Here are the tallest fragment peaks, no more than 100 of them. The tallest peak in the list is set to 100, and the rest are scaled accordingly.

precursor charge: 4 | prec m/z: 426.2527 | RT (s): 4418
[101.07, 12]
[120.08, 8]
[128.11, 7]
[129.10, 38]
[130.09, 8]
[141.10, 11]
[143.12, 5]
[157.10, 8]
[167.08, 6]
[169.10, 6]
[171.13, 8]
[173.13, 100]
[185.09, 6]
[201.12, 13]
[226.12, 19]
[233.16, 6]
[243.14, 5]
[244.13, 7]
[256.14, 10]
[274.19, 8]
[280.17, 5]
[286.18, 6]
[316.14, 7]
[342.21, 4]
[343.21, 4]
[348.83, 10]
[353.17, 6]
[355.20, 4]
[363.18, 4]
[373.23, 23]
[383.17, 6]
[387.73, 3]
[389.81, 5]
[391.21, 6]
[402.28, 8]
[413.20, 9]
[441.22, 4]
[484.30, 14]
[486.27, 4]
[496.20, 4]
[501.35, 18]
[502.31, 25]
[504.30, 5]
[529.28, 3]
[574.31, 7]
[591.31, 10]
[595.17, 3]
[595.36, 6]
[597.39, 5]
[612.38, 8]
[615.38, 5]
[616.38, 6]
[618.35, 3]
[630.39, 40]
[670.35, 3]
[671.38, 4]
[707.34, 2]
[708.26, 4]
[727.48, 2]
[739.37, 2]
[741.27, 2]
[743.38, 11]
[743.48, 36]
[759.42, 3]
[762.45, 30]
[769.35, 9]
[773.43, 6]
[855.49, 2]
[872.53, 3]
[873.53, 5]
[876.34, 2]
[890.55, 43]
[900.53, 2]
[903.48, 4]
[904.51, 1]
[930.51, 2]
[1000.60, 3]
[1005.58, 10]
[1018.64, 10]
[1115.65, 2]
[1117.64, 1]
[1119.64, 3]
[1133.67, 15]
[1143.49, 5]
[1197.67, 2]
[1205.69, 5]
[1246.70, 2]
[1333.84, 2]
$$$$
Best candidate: TVAPSLDKFLEVVRK
Assignment confidence: confident, 99%
Chemical formula: C78H132N20O22
Bond coverage: 8 of 14
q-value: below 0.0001
From protein: Small ribosomal subunit protein bS6 (rpsF, Q8NLF9)
Residues: 18-32
Protein's organism: Corynebacterium glutamicum
Labelled peaks:
120.08: imm(F)
129.10: y1-H2O+
173.13: a2+
201.12: b2+
286.18: y2-NH3+
402.28: y3+
501.35: y4+
612.38: y5-H2O+
630.39: y5+
743.48: y6+
872.53: y7-H2O+
873.53: y7-NH3+
890.55: y7+
1018.64: y8+
1115.65: y9-H2O+
1133.67: y9+

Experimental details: Taxonomy: Corynebacterium glutamicum ATCC 13032. The study examines how the soil bacterium Corynebacterium glutamicum adjusts its proteome to iron limitation during growth in glucose minimal medium. Wild-type cells were grown with regular (36 µM) or low (1 µM) iron in biological triplicates, with technical replicates, and harvested in late exponential phase. They were analysed by shotgun nanoLC-MS/MS and SWATH-MS quantification. Conditions of this sample: strain: ATCC 13032; genotype: wild type; material: cells; medium: glucose minimal medium; time: late exponential phase; treatment: regular iron; dose: 36 µM iron. Cleaved with trypsin. MS instrument: TripleTOF 6600.